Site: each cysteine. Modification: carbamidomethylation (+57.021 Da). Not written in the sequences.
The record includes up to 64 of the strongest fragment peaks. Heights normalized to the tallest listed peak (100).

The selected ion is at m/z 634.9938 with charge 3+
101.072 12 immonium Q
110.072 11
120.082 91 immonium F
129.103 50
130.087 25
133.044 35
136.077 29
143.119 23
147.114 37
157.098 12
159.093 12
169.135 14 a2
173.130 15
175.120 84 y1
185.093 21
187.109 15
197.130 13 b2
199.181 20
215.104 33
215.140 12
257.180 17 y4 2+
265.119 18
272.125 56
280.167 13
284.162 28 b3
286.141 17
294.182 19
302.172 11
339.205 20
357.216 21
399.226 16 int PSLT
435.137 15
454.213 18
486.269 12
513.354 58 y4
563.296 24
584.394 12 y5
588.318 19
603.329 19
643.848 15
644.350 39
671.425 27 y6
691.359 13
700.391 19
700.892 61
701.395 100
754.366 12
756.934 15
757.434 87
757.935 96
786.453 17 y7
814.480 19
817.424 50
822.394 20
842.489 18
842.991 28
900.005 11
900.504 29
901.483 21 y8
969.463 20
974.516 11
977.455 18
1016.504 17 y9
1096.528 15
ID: VPSLTFNQDDDSAPLKR
Estimated confidence: 99%
Theoretical neutral mass: 1901.9483 Da
Cleavages seen: 9 of 16
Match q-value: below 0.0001
Measured neutral mass: 1901.960 Da
Apparently also in the isolation window: STLFMQPQYR, 2+, precursor 635.82. Ions: b3 302.172, y4 563.296, y5 691.359, y6 822.394, y7 969.463

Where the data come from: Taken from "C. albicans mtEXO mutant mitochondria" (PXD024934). Biological source: Candida albicans. Proteins were digested with trypsin. Spectra were acquired by HCD fragmentation; the instrument was LTQ Orbitrap Elite.